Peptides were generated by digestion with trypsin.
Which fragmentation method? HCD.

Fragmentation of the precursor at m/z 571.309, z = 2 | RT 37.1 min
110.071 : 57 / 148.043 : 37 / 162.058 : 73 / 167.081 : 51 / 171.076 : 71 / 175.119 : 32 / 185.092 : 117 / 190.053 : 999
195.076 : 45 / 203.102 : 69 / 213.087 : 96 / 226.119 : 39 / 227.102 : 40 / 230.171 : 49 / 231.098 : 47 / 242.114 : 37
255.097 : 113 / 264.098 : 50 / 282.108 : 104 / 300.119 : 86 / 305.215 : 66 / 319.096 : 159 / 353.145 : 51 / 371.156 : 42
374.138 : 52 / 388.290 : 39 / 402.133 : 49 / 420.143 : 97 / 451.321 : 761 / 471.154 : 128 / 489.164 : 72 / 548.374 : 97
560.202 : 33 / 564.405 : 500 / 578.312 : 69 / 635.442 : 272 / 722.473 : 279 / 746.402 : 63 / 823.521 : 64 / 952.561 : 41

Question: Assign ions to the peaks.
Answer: 451.321 = y(1), 564.405 = y(2), 635.442 = y(3), 722.473 = y(4), 823.521 = y(5), 952.561 = y(6), 190.053 = b(1), 319.096 = b(2), 420.143 = b(3), 255.097 = b(2)-CH4SO, 402.133 = b(3)-H2O, 489.164 = b(4)-H2O, 560.202 = b(5)-H2O, 162.058 = a(1), 203.102 = int(ET-CO), 213.087 = int(ET-H2O), 231.098 = int(ET), 305.215 = tag ion

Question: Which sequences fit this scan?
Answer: (+42.01)-M(+15.99)ETSALK(+304.21) (prob. 0.99)

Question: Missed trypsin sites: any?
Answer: No site was missed.

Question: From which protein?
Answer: Replication factor C subunit 5 (RFC5, P40937), residues 1 to 7.